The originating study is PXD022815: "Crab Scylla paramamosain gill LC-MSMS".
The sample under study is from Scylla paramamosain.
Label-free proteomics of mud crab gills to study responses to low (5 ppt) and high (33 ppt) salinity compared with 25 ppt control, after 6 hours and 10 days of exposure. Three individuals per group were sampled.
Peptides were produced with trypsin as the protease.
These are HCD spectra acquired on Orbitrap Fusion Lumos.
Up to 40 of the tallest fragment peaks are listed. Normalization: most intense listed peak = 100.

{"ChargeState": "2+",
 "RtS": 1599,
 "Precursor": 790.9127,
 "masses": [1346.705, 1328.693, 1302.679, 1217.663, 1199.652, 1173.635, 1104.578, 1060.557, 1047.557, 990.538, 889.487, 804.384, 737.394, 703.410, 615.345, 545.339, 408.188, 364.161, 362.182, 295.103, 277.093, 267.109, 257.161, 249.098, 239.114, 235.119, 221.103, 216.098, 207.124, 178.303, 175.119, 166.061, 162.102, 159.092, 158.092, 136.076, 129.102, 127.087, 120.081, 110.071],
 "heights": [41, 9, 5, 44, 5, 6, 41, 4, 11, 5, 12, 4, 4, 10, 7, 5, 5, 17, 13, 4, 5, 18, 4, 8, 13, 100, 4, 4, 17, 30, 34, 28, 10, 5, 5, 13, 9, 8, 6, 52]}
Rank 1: PHELGGTWGTGTIVR
P(correct): 99%
Runners-up: none close
Theoretical neutral mass: 1579.8107 Da | Error: +0.1 ppm | From protein: Chitin-binding type-4 domain-containing protein (O3P69_002488, A0AAW0UNA1) | Residues: 73-87 | Residues the ladder does not order: P1-H2, G9-T10, G11-V14
Fragment assignments: 110.071 -> H immonium, 158.092 -> y1-17, 159.092 -> W immonium, 175.119 -> y1, 207.124 -> a2, 216.098 -> internal GGT, 235.119 -> b2, 239.114 -> internal HE-28, 249.098 -> internal HE-18, 257.161 -> y2-17, 267.109 -> internal HE, 364.161 -> b3, 545.339 -> y5, 703.410 -> y7, 889.487 -> y8, 990.538 -> y9, 1047.557 -> y10, 1104.578 -> y11, 1199.652 -> y12-18, 1217.663 -> y12, 1328.693 -> y13-18, 1346.705 -> y13